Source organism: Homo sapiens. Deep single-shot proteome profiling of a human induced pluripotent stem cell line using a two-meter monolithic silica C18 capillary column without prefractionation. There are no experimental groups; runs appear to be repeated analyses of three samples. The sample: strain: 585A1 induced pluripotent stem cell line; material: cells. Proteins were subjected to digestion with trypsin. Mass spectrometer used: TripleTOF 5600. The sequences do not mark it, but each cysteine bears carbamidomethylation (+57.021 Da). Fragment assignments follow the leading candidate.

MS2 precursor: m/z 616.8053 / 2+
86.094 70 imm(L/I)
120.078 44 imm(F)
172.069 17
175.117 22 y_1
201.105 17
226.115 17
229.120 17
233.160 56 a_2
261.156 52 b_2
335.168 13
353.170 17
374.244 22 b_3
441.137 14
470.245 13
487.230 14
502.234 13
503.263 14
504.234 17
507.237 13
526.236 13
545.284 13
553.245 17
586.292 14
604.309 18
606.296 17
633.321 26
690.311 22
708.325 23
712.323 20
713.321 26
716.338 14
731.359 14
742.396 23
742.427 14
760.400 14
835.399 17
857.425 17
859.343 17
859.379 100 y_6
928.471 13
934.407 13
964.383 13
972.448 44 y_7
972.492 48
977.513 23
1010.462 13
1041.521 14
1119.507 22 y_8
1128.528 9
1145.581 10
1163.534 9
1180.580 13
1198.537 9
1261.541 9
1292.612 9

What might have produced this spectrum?
LFIFETFCR
Reliability: very likely